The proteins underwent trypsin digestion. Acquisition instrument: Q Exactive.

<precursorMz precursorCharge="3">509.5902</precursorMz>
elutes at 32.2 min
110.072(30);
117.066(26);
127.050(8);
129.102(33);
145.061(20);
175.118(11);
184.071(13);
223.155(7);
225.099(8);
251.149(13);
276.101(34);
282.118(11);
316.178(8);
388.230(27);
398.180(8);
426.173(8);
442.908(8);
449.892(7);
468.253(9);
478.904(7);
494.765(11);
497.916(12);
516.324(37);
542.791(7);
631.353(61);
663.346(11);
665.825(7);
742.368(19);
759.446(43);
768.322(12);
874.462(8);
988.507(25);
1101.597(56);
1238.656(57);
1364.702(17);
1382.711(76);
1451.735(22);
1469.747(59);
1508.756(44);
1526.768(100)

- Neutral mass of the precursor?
  1525.749 Da [(m/z − 1.00728) × 3].

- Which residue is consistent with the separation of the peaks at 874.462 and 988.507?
  gap=114.045; residue=asparagine (N); residue mass=114.043

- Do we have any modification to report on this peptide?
  None.

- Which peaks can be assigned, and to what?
  175.118 is y1 +R, 388.230 is y3 +NV, 516.324 is y4 +K, 631.353 is y5 +D, 316.178 is y5²⁺, 759.446 is y6 +K, 874.462 is y7 +D, 988.507 is y8 +N, 494.765 is y8²⁺, 1101.597 is y9 +L, 1238.656 is y10 +H, 663.346 is y11²⁺ +S, 1382.711 is y12 +G, 1469.747 is y13 +S, 145.061 is b2 +GS, 426.173 is b5 +GSH, 768.322 is b8 +LND, 542.791 is y9-NH3²⁺, 1364.702 is y12-H2O, 1451.735 is y13-H2O, 127.050 is b2-H2O, 184.071 is b3-H2O, 117.066 is a2, 398.180 is a5, 1526.768 is p, 223.155 is int HL-CO, 225.099 is int SH, 251.149 is int HL, 282.118 is int GSH, 110.072 is Imm-H

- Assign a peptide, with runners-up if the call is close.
    GSGSHLNDKDKNVR (confidence 90%)

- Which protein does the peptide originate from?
  Basigin (Bsg, P26453), residues 370 to 383.

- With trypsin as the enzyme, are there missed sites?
  2, on the C-terminal side of K9 and K11.